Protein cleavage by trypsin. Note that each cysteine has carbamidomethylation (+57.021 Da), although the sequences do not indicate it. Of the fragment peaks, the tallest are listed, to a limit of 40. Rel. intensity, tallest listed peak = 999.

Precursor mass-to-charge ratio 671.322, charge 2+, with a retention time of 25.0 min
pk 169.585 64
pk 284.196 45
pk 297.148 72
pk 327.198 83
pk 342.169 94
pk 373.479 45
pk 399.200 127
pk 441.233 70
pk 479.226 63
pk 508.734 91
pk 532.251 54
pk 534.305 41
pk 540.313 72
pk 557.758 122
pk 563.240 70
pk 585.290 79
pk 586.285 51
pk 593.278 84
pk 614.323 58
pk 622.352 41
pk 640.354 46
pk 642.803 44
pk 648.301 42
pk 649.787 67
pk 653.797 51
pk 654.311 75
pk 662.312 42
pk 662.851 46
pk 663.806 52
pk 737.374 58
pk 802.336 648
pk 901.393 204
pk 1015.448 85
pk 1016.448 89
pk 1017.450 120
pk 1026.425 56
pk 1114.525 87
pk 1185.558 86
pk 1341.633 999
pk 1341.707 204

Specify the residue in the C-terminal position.
Arginine, R.

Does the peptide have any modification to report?
No reportable modification.

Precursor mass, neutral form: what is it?
Result 1340.629 Da; calc: (m/z − 1.00728) × 2.

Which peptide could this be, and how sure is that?
GVAVNVGCWSHR
Estimated probability: 0.99

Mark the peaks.
y3 (399.200); y4 (585.290); y6 (802.336); y7 (901.393); y8 (1015.448); y9 (1114.525); y9(2+) (557.758); y10 (1185.558); y10(2+) (593.278); y11(2+) (642.803); b4 (327.198); b6 (540.313); prec-H2O(2+) (662.312); prec (1341.633); y8+i (1016.448)

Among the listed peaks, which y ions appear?
y3, y4, y6, y7, y8, y9, y10 and y11.

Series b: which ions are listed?
b4 and b6.

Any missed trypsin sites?
None were missed.

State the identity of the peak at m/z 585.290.
m/z 585.290 is y4: the last 4 residues (WSHR), charge 1+.